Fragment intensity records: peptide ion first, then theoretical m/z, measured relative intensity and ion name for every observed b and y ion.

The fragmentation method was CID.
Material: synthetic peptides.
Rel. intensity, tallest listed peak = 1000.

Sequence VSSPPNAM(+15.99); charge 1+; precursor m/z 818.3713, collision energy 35
#1 {545.239, 1000} y5
#2 {632.271, 370} y6
#3 {653.325, 180} b7
#4 {448.186, 50} y4
#5 {582.288, 30} b6

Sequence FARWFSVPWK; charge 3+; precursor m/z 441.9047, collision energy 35
#1 {430.245, 1000} y3
#2 {616.345, 240} y5
#3 {553.301, 170} y8++
#4 {354.684, 150} b5++
#5 {398.200, 140} b6++
#6 {588.819, 130} y9++
#7 {215.626, 120} y3++
#8 {529.313, 120} y4
#9 {589.301, 110} b9++
#10 {561.293, 80} b4
#11 {795.394, 80} b6
#12 {708.362, 70} b5
#13 {375.214, 60} b3
#14 {894.462, 40} b7
#15 {219.113, 30} b2
#16 {265.160, 20} y4++
#17 {281.150, 20} b4++
#18 {333.192, 20} y2
#19 {382.211, 20} y6++
#20 {475.250, 20} y7++
#21 {496.261, 20} b8++
#22 {147.113, 10} y1

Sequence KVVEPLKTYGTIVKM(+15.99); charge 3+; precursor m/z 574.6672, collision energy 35
#1 {797.450, 1000} y14++
#2 {747.915, 840} y13++
#3 {633.860, 520} y11++
#4 {553.334, 420} b5
#5 {664.370, 260} y6
#6 {778.974, 260} b14++
#7 {714.927, 240} b13++
#8 {794.513, 240} b7
#9 {456.282, 190} b4
#10 {666.419, 190} b6
#11 {333.713, 160} b6++
#12 {827.433, 160} y7
#13 {665.392, 140} b12++
#14 {294.148, 110} y2
#15 {393.217, 100} y3
#16 {698.381, 100} y12++
#17 {928.481, 100} y8
#18 {529.816, 90} b9++
#19 {506.301, 70} y4
#20 {558.327, 70} b10++
#21 {607.348, 70} y5
#22 {166.053, 60} y1
#23 {448.284, 60} b8++
#24 {528.792, 60} y9++
#25 {228.171, 50} b2
#26 {464.744, 50} y8++
#27 {327.239, 30} b3
#28 {585.334, 20} y10++
#29 {895.561, 20} b8
#30 {304.178, 10} y5++
#31 {397.760, 10} b7++
#32 {608.850, 10} b11++

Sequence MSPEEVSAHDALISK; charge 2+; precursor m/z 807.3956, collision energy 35
#1 {698.359, 1000} y13++
#2 {941.505, 270} y9
#3 {783.436, 120} y7
#4 {1040.573, 120} y10
#5 {741.875, 110} y14++
#6 {1380.646, 110} b13
#7 {854.473, 80} y8
#8 {531.350, 60} y5
#9 {1169.616, 60} y11
#10 {1267.562, 60} b12
#11 {646.377, 50} y6
#12 {1083.441, 50} b10
#13 {673.286, 40} b6
#14 {585.312, 30} y11++
#15 {968.414, 30} b9
#16 {1154.478, 30} b11
#17 {1395.711, 30} y13
#18 {234.145, 20} y2
#19 {347.229, 20} y3
#20 {542.224, 20} b10++
#21 {574.218, 20} b5
#22 {734.343, 20} b14++
#23 {1298.659, 20} y12
#24 {1467.678, 20} b14
#25 {460.313, 10} y4
#26 {649.833, 10} y12++

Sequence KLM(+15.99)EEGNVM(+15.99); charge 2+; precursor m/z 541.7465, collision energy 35
#1 {917.440, 1000} b8
#2 {166.053, 250} y1
#3 {818.371, 230} b7
#4 {647.307, 210} b5
#5 {265.122, 200} y2
#6 {436.186, 190} y4
#7 {389.222, 120} b3
#8 {518.264, 120} b4
#9 {694.271, 100} y6
#10 {459.223, 80} b8++
#11 {565.229, 60} y5
#12 {704.328, 40} b6
#13 {379.165, 30} y3
#14 {841.307, 30} y7
#15 {242.186, 20} b2
#16 {409.689, 10} b7++